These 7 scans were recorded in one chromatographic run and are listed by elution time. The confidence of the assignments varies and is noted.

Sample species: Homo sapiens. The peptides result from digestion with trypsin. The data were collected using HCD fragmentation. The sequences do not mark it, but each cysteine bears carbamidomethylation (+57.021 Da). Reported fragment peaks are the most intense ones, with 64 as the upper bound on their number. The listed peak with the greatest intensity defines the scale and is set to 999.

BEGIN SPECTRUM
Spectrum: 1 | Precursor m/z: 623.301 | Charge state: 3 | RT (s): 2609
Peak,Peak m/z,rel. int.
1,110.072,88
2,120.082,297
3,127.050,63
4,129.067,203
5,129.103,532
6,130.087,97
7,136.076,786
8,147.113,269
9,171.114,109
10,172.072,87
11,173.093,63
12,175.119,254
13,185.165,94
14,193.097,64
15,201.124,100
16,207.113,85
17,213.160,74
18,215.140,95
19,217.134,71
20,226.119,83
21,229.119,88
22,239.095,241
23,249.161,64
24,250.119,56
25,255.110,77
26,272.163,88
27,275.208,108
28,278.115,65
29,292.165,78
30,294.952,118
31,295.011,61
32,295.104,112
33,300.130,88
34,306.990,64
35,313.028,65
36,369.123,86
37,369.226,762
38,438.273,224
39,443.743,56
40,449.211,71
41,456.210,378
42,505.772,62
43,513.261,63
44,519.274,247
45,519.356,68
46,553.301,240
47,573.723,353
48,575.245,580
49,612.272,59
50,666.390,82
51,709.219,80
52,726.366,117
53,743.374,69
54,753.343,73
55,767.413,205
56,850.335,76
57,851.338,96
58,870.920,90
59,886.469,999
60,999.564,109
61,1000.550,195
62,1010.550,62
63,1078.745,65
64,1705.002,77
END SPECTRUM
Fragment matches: y1+ 147.113, y2+ 275.208, y3+ 438.273, y4+ 553.301, y5+ 666.390, y7+ 886.469, y7++ 443.743, y8+ 999.564, b2+ 129.067, b4+ 300.130, y1-H2O+ 129.103, y1-NH3+ 130.087, b8-H2O+ 851.338, immonium Y 136.076
Possible identities:
1. GAGNQYN[Deamidated]YIGYLDYKK	moderate, 65%
2. GAGNQ[Deamidated]YNYIGYLDYKK	very weak, 20%
3. GAGN[Deamidated]QYNYIGYLDYKK	very weak, 5%
The peaks do not settle the modification site.
Protein match: Glycosyltransferase 8 domain-containing protein 1 (GLT8D1, Q68CQ7)

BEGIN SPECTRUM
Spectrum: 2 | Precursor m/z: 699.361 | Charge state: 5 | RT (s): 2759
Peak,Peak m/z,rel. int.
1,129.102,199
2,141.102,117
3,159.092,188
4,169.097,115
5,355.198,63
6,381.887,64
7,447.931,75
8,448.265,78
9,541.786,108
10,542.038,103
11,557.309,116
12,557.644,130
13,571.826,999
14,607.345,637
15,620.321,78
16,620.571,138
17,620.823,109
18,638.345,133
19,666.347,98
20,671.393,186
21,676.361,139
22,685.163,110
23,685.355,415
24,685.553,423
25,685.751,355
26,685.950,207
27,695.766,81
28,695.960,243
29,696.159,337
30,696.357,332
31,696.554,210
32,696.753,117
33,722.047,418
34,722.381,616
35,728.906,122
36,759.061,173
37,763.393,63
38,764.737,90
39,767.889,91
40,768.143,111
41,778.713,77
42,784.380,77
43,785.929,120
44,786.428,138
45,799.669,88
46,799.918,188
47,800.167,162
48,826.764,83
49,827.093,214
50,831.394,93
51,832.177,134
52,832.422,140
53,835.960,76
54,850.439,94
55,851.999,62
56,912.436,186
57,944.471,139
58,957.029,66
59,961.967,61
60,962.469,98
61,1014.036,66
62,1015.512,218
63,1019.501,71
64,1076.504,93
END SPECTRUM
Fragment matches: y10++ 571.826, y11++ 607.345, y12++ 671.393, y12+++ 447.931, y13++ 728.906, y14++ 785.929, y15+++ 557.309, y18++ 1014.036, y18+++ 676.361, y19+++ 722.047, y20+++ 764.737, y21+++ 826.764, y22+++ 850.439, b2+ 169.097, b7+ 831.394, b8+ 944.471, b9+ 1015.512, b15++ 912.436, b16++ 961.967, b18++ 1076.504, b20+++ 784.380, a2+ 141.102, parent-NH3^5 695.960, internal PEK 355.198, immonium W 159.092, y12+++ M+1 448.265, y15+++ M+1 557.644, parent-NH3^5 M+1 696.159, parent-NH3^5 M+2 696.357, parent-NH3^5 M+3 696.554, y19+++ M+1 722.381, y14++ M+1 786.428, y21+++ M+1 827.093, b16++ M+1 962.469
Possible identities:
1. APEKEEFLAWQHDLEVNDKAPAQARPTVFR	strong, 90%
Explained intensity: 62%
Protein match: 5'-AMP-activated protein kinase subunit beta-1 (PRKAB1, Q9Y478)
Residues whose order the peaks leave open: A1-P2, E3-F7, D13-E15, P21-R30

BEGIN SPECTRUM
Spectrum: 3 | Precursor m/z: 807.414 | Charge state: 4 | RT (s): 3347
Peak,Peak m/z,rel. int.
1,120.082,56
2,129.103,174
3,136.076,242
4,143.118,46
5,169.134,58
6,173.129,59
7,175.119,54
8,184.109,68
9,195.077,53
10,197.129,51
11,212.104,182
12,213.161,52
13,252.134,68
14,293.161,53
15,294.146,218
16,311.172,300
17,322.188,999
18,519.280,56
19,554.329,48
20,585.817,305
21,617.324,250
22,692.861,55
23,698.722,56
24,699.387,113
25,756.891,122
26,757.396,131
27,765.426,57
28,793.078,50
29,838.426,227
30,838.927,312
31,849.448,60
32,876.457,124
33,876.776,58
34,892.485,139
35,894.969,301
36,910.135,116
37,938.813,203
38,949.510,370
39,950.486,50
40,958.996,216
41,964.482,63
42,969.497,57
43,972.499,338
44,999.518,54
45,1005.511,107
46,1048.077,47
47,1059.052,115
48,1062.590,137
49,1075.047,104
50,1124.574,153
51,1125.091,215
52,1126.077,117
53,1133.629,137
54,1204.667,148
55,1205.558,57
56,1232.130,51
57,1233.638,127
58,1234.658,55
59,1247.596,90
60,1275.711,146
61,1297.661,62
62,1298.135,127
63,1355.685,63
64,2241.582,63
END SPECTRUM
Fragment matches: y1+ 175.119, y2+ 322.188, y9++ 585.817, y11++ 692.861, y12++ 756.891, y13++ 838.426, y14++ 894.969, y15++ 958.996, y17++ 1059.052, y18++ 1124.574, y20++ 1232.130, y23+++ 938.813, y24+++ 972.499, y25+++ 1005.511, b2+ 212.104, b3+ 311.172, y15-NH3++ 950.486, y22-NH3++ 1355.685, b2-NH3+ 195.077, b3-H2O+ 293.161, b3-NH3+ 294.146, a2+ 184.109, internal PV-CO 169.134, internal PV 197.129, immonium F 120.082, immonium Y 136.076, y12++ M+1 757.396, y13++ M+1 838.927
Possible identities:
1. NPVTSTYSKMSLQLYQVDSRTYLLDFR selected as M+1	strong, 90%
Explained intensity: 58%
Protein match: 5'-AMP-activated protein kinase catalytic subunit alpha-1 (PRKAA1, Q13131)
Residues whose order the peaks leave open: N1-P2, S5-Y7, S8-K9, S11-L12, V17-D18, S19-D25

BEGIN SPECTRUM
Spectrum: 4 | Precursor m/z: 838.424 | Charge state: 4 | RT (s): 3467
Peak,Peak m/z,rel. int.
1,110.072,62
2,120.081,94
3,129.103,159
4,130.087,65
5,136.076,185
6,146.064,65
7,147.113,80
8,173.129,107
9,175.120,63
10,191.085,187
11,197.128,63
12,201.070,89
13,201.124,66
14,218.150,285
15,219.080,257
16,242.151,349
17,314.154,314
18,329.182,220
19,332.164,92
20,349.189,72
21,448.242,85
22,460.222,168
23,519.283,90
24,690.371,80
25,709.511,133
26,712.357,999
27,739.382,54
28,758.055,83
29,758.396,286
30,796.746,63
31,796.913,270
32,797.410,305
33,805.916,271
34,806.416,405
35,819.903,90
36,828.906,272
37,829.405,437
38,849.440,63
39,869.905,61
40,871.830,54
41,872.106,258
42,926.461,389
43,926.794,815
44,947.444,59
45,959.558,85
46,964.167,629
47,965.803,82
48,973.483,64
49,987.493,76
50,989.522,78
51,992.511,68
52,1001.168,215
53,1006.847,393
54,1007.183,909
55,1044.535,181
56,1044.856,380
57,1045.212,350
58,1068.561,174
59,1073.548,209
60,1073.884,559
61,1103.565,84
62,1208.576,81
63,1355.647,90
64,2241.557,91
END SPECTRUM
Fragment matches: y1+ 147.113, y2+ 218.150, y4+ 448.242, y6+ 690.371, y12++ 712.357, y19+++ 758.055, y22+++ 872.106, y23+++ 926.461, y24+++ 964.167, y25+++ 1006.847, y26+++ 1044.535, y27+++ 1073.548, b2+ 219.080, b3+ 332.164, b4+ 460.222, b26+++ 1044.856, y1-H2O+ 129.103, y1-NH3+ 130.087, y2-NH3+ 201.124, y3-H2O+ 329.182, b2-H2O+ 201.070, b3-H2O+ 314.154, a2+ 191.085, internal LQ 242.151, immonium F 120.081, immonium Y 136.076, y19+++ M+1 758.396, y23+++ M+1 926.794, y25+++ M+1 1007.183, y27+++ M+1 1073.884
Possible identities:
1. MSLQLYQVDSRTYLLDFRSIDDEITEAK selected as M+1	strong, 90%
Explained intensity: 66%
Protein match: 5'-AMP-activated protein kinase catalytic subunit alpha-1 (PRKAA1, Q13131)
Residues whose order the peaks leave open: Q7-D9, S10-D16, F17-D22, E23-I24, T25-E26

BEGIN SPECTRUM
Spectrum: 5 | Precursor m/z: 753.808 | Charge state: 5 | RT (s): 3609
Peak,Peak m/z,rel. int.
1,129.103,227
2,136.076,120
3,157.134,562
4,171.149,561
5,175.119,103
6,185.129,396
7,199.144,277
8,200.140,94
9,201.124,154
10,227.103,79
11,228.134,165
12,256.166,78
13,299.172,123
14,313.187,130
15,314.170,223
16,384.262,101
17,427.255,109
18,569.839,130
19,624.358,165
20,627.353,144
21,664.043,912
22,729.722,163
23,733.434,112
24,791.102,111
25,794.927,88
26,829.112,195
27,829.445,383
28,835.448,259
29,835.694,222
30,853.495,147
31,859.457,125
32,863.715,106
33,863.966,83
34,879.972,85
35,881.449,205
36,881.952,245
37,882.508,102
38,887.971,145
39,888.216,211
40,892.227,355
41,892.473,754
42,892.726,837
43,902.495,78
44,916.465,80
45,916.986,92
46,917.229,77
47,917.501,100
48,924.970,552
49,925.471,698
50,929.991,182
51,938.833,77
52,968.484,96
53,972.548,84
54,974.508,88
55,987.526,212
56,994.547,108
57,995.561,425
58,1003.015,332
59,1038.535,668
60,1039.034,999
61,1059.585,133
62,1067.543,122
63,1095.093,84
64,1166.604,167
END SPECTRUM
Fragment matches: y1+ 175.119, y5+ 624.358, y7+ 853.495, y10++ 569.839, y11++ 627.353, y16++ 929.991, y19+++ 729.722, y21+++ 791.102, y22+++ 829.112, b2+ 199.144, b3+ 314.170, b4+ 427.255, b9+ 1067.543, b10+ 1166.604, a2+ 171.149, immonium Y 136.076, y22+++ M+1 829.445
Possible identities:
1. VVDIYSKFDVINLAAEKTYNNLDVSVTKALQHR selected as M+1	strong, 85%
Explained intensity: 22%
Protein match: 5'-AMP-activated protein kinase subunit gamma-1 (PRKAG1, P54619)
Residues whose order the peaks leave open: Y5-D9, L13-A14, A15-K17, T18-L22, V24-V26, T27-K28, A29-H32

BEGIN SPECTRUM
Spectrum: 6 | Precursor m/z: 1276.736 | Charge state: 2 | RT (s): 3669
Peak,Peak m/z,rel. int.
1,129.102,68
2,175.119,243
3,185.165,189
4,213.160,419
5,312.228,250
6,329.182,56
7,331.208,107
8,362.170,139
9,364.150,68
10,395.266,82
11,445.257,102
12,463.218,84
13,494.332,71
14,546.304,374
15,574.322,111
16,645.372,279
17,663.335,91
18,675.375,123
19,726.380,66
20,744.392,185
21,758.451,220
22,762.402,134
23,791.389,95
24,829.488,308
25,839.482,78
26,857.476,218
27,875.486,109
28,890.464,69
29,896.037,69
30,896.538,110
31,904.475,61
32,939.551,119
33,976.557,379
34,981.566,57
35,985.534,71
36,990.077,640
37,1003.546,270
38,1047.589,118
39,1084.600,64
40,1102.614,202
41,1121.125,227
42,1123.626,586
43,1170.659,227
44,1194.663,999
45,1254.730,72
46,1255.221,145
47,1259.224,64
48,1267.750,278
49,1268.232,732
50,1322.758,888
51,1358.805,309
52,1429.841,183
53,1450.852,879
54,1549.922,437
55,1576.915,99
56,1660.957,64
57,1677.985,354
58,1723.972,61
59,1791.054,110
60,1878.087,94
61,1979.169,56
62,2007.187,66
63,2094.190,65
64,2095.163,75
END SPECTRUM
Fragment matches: y1+ 175.119, y3+ 331.208, y4+ 445.257, y5+ 546.304, y6+ 645.372, y7+ 758.451, y8+ 829.488, y9+ 976.557, y10+ 1123.626, y11+ 1194.663, y12+ 1322.758, y13+ 1450.852, y14+ 1549.922, y15+ 1677.985, y16+ 1791.054, y16++ 896.037, y17+ 1878.087, y17++ 939.551, y18++ 990.077, y19++ 1047.589, y20++ 1121.125, y21++ 1170.659, b2+ 213.160, b3+ 312.228, b5+ 574.322, b6+ 675.375, b7+ 762.402, b8+ 875.486, b9+ 1003.546, b10+ 1102.614, b12+ 1358.805, b13+ 1429.841, b14+ 1576.915, b15+ 1723.972, y15-NH3+ 1660.957, y18-NH3++ 981.566, b7-H2O+ 744.392, b8-H2O+ 857.476, b9-H2O+ 985.534, b10-H2O+ 1084.600, a2+ 185.165, internal SLQ 329.182, internal VFD 362.170, internal FDT 364.150, internal VFDT 463.218, y16++ M+1 896.538
Possible identities:
1. LVVFDTSLQVKKAFFALVTNGVR	very strong, 99%
Explained intensity: 84%
Protein match: 5'-AMP-activated protein kinase subunit gamma-1 (PRKAG1, P54619)
Residues whose order the peaks leave open: L1-V2, G21-V22

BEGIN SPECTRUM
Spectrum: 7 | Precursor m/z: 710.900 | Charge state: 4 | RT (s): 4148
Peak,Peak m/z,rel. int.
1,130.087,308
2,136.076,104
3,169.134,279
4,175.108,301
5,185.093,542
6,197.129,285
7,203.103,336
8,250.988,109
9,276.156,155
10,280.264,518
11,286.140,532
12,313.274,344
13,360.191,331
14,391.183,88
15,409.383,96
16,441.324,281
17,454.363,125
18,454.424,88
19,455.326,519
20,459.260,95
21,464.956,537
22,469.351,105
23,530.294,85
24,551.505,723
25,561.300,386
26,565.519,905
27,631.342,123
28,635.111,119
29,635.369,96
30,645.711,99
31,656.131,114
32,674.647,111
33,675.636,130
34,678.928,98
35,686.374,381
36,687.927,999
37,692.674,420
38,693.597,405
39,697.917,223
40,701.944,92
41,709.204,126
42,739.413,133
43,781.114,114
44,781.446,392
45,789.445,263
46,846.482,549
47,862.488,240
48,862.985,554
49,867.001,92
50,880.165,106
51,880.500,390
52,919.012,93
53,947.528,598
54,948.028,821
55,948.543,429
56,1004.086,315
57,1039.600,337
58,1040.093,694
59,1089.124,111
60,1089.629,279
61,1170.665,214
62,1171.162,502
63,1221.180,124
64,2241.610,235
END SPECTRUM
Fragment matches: y2+ 276.156, y3+ 391.183, y6+ 686.374, y13++ 739.413, y15++ 862.488, y16++ 919.012, y17++ 947.528, y18++ 1004.086, y19++ 1039.600, y20++ 1089.124, y21++ 1170.665, b2+ 203.103, y1-NH3+ 130.087, y7-H2O+ 781.446, b2-H2O+ 185.093, b3-H2O+ 286.140, a2+ 175.108, internal PVY 360.191, internal PVYV 459.260, immonium Y 136.076, y15++ M+1 862.985, y17++ M+1 948.028, y19++ M+1 1040.093, y20++ M+1 1089.629, y21++ M+1 1171.162
Possible identities:
1. TTTPVYVALGIFVQHRVSALPVVDEK selected as M+1	strong, 90%
Explained intensity: 44%
Protein match: 5'-AMP-activated protein kinase subunit gamma-1 (PRKAG1, P54619)
Residues whose order the peaks leave open: T3-V5, F12-V13, Q14-L20, P21-V23, E25-K26